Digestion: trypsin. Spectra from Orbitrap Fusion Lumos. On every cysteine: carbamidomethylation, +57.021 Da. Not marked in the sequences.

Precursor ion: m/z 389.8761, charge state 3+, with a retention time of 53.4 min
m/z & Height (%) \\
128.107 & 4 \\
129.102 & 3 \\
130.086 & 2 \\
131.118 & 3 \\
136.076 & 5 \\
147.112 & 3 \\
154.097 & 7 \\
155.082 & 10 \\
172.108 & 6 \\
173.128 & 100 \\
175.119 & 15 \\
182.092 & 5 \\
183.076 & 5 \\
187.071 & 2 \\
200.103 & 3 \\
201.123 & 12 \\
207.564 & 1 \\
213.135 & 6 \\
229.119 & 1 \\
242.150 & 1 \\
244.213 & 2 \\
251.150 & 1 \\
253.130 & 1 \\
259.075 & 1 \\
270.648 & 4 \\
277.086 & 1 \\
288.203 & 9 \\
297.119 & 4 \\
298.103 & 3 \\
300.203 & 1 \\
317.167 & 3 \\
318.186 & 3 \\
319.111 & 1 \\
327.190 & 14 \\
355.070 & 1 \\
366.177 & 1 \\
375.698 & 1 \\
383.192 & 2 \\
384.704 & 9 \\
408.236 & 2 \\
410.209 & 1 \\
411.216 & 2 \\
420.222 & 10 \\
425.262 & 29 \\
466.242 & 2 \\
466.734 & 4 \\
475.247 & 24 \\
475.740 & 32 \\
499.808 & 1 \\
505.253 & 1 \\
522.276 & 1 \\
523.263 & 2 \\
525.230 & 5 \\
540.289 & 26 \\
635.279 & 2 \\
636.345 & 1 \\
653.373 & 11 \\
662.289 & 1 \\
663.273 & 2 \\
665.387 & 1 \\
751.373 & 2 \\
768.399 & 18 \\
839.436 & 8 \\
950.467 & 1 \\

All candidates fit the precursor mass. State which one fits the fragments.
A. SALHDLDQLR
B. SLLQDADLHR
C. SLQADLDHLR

Answer: C
Matched b and y ions stand at 2 for A, 6 for B and 13 for C.

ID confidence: 99%
Fragment matches: 173.128 (a2), 475.740 (y8-NH3++), 425.262 (y3), 540.289 (y4), 475.247 (y8-H2O++), 768.399 (y6), 175.119 (y1), 327.190 (y5++), 201.123 (b2), 653.373 (y5), 420.222 (y7++), 384.704 (y6++), 288.203 (y2), 839.436 (y7), 172.108 (QA-CO internal), 213.135 (y3++), 270.648 (y4++), 200.103 (QA internal), 318.186 (y5-H2O++), 187.071 (AD internal), 523.263 (y4-NH3), 751.373 (y6-NH3), 408.236 (y3-NH3), 383.192 (b4-NH3), 411.216 (y7-H2O++), 242.150 (LQ internal), 366.177 (LDH internal), 375.698 (y6-H2O++), 229.119 (DL internal), 636.345 (y5-NH3), 950.467 (y8-NH3), 522.276 (y4-H2O), 251.150 (HL internal)